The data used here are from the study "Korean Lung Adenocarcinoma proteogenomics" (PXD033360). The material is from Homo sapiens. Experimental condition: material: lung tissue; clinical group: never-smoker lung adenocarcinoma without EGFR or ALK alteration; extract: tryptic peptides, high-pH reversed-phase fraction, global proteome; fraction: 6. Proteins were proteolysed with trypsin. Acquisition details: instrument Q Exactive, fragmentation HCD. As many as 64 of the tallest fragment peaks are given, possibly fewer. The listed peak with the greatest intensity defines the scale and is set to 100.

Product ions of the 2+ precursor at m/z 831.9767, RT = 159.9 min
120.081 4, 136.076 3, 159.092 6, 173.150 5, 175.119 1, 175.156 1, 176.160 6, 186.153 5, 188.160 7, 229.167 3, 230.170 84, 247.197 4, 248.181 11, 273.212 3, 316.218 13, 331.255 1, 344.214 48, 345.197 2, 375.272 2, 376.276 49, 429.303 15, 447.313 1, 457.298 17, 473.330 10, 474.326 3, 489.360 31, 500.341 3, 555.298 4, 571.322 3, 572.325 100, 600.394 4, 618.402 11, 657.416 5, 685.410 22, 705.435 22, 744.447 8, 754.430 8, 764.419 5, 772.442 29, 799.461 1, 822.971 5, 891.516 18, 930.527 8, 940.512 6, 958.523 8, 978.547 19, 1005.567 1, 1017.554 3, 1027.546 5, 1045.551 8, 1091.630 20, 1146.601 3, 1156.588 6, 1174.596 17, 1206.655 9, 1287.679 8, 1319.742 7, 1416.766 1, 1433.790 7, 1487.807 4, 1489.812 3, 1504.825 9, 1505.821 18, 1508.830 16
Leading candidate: [TMT6plex]-NLDLSWSELK[TMT6plex], almost certain, 99%
Monoisotopic mass: 1661.9394 Da | Precursor mass error: -0.3 ppm | Backbone bonds with an ion: 9 of 9 | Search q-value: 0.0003 | Protein match: Nuclear pore complex protein Nup160 (NUP160, Q12769) | Location: 486-495 | Taxon: Homo sapiens | Measured neutral mass: 1661.939 Da
Fragment matches:
120.081 4 <?>, 136.076 3 <?>, 159.092 6 <immonium W>, 173.150 5 <?>, 175.119 1 <?>, 175.156 1 <?>, 176.160 6 <?>, 186.153 5 <?>, 188.160 7 <?>, 229.167 3 <?>, 230.170 84 <intact tag>, 247.197 4 <?>, 248.181 11 <?>, 273.212 3 <?>, 316.218 13 <a(1)>, 331.255 1 <?>, 344.214 48 <b(1)>, 345.197 2 <?>, 375.272 2 <?>, 376.276 49 <y(1)>, 429.303 15 <a(2)>, 447.313 1 <?>, 457.298 17 <b(2)>, 473.330 10 <?>, 474.326 3 <?>, 489.360 31 <y(2)>, 500.341 3 <?>, 555.298 4 <b(3)-NH3>, 571.322 3 <?>, 572.325 100 <b(3)>, 600.394 4 <y(3)-H2O>, 618.402 11 <y(3)>, 657.416 5 <a(4)>, 685.410 22 <b(4)>, 705.435 22 <y(4)>, 744.447 8 <a(5)>, 754.430 8 <b(5)-H2O>, 764.419 5 <?>, 772.442 29 <b(5)>, 799.461 1 <?>, 822.971 5 <prec-H2O++>, 891.516 18 <y(5)>, 930.527 8 <a(6)>, 940.512 6 <b(6)-H2O>, 958.523 8 <b(6)>, 978.547 19 <y(6)>, 1005.567 1 <?>, 1017.554 3 <a(7)>, 1027.546 5 <b(7)-H2O>, 1045.551 8 <b(7)>, 1091.630 20 <y(7)>, 1146.601 3 <a(8)>, 1156.588 6 <b(8)-H2O>, 1174.596 17 <b(8)>, 1206.655 9 <y(8)>, 1287.679 8 <b(9)>, 1319.742 7 <y(9)>, 1416.766 1 <?>, 1433.790 7 <?>, 1487.807 4 <?>, 1489.812 3 <?>, 1504.825 9 <?>, 1505.821 18 <?>, 1508.830 16 <?>